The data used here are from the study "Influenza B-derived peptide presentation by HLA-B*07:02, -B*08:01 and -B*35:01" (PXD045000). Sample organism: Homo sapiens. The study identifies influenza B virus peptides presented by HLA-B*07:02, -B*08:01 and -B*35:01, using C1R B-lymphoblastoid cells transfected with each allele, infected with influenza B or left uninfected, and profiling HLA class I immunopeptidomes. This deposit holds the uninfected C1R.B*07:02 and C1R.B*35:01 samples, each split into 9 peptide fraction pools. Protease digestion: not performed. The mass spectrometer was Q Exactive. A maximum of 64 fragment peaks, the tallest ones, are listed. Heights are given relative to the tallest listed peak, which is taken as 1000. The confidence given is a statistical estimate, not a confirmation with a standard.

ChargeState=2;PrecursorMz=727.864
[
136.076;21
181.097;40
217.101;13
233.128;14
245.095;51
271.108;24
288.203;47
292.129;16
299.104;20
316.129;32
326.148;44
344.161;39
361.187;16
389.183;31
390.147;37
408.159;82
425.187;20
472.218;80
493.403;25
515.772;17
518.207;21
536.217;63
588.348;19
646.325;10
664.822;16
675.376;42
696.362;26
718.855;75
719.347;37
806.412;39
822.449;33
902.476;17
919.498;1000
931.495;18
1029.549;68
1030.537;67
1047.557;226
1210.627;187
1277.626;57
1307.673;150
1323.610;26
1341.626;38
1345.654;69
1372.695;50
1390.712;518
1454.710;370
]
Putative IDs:
  M[Oxidation]PYQPFSKGDRL, firm
Modified residues: oxidation on M1 | Calculated mass: 1453.7024 Da | Bonds covered: 9 of 11 | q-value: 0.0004 | Taxon: Homo sapiens | Observed mass: 1453.713 Da
Peak annotations:
[
136.076;21 = imm. Y
181.097;40 = b2-CH4SO
217.101;13 = a2
233.128;14 = unassigned
245.095;51 = b2
271.108;24 = unassigned
288.203;47 = y2
292.129;16 = int(YQ)
299.104;20 = unassigned
316.129;32 = unassigned
326.148;44 = unassigned
344.161;39 = b3-CH4SO
361.187;16 = unassigned
389.183;31 = int(PYQ)
390.147;37 = b3-H2O
408.159;82 = b3
425.187;20 = unassigned
472.218;80 = b4-CH4SO
493.403;25 = unassigned
515.772;17 = y9-NH3++
518.207;21 = b4-H2O
536.217;63 = b4
588.348;19 = y5
646.325;10 = unassigned
664.822;16 = unassigned
675.376;42 = y6
696.362;26 = unassigned
718.855;75 = prec-H2O++
719.347;37 = prec-NH3++
806.412;39 = unassigned
822.449;33 = y7
902.476;17 = y8-NH3
919.498;1000 = y8
931.495;18 = unassigned
1029.549;68 = y9-H2O
1030.537;67 = y9-NH3
1047.557;226 = y9
1210.627;187 = y10
1277.626;57 = unassigned
1307.673;150 = y11
1323.610;26 = b11
1341.626;38 = unassigned
1345.654;69 = unassigned
1372.695;50 = unassigned
1390.712;518 = unassigned
1454.710;370 = prec
]